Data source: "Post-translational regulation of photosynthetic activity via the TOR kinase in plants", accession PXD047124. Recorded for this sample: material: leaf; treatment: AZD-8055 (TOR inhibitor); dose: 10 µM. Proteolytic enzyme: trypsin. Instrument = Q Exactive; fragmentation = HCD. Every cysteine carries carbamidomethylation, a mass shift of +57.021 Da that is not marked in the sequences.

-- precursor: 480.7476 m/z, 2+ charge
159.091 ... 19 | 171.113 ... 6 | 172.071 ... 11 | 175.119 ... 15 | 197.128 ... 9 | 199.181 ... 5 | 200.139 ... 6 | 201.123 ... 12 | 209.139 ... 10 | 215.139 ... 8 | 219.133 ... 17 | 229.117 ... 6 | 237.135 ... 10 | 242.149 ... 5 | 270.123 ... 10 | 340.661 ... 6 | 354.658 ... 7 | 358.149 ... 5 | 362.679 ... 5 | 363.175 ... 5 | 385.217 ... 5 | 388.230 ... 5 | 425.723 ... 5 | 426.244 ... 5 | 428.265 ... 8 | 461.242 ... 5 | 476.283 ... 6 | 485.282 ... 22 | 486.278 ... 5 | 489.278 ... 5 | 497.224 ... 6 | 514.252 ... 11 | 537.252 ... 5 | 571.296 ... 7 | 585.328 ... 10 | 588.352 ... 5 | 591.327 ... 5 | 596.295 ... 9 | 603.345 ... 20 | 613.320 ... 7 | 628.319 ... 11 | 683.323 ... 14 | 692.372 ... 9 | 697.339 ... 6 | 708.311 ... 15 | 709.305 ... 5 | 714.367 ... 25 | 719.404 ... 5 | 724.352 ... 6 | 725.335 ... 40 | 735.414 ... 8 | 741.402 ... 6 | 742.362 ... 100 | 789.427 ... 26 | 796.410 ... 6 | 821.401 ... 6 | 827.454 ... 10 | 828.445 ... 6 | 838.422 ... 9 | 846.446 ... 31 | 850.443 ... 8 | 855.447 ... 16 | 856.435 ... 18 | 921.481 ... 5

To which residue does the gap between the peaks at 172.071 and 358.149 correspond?
A difference of 186.078 is observed; it matches tryptophan (W), residue mass 186.079.

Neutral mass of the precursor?
959.481 Da = 2 × (m/z − 1.00728).

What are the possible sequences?
NGWRVELS
Confidence in the match: 0.99

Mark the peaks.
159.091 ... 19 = Imm-W | 171.113 ... 6 = none | 172.071 ... 11 = b2 | 175.119 ... 15 = none | 197.128 ... 9 = none | 199.181 ... 5 = none | 200.139 ... 6 = none | 201.123 ... 12 = y2-H2O | 209.139 ... 10 = none | 215.139 ... 8 = none | 219.133 ... 17 = y2 | 229.117 ... 6 = VE internal | 237.135 ... 10 = none | 242.149 ... 5 = none | 270.123 ... 10 = none | 340.661 ... 6 = none | 354.658 ... 7 = none | 358.149 ... 5 = b3 | 362.679 ... 5 = b6-H2O^2 | 363.175 ... 5 = b6-NH3^2 | 385.217 ... 5 = RVE internal | 388.230 ... 5 = none | 425.723 ... 5 = none | 426.244 ... 5 = none | 428.265 ... 8 = none | 461.242 ... 5 = none | 476.283 ... 6 = none | 485.282 ... 22 = none | 486.278 ... 5 = none | 489.278 ... 5 = none | 497.224 ... 6 = b4-NH3 | 514.252 ... 11 = b4 | 537.252 ... 5 = none | 571.296 ... 7 = WRVE internal | 585.328 ... 10 = a5 | 588.352 ... 5 = none | 591.327 ... 5 = none | 596.295 ... 9 = b5-NH3 | 603.345 ... 20 = y5 | 613.320 ... 7 = b5 | 628.319 ... 11 = none | 683.323 ... 14 = none | 692.372 ... 9 = none | 697.339 ... 6 = none | 708.311 ... 15 = none | 709.305 ... 5 = none | 714.367 ... 25 = a6 | 719.404 ... 5 = none | 724.352 ... 6 = b6-H2O | 725.335 ... 40 = b6-NH3 | 735.414 ... 8 = none | 741.402 ... 6 = none | 742.362 ... 100 = b6 | 789.427 ... 26 = y6 | 796.410 ... 6 = none | 821.401 ... 6 = none | 827.454 ... 10 = a7 | 828.445 ... 6 = none | 838.422 ... 9 = b7-NH3 | 846.446 ... 31 = y7 | 850.443 ... 8 = none | 855.447 ... 16 = b7 | 856.435 ... 18 = none | 921.481 ... 5 = none

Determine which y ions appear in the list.
y2, y5, y6 and y7.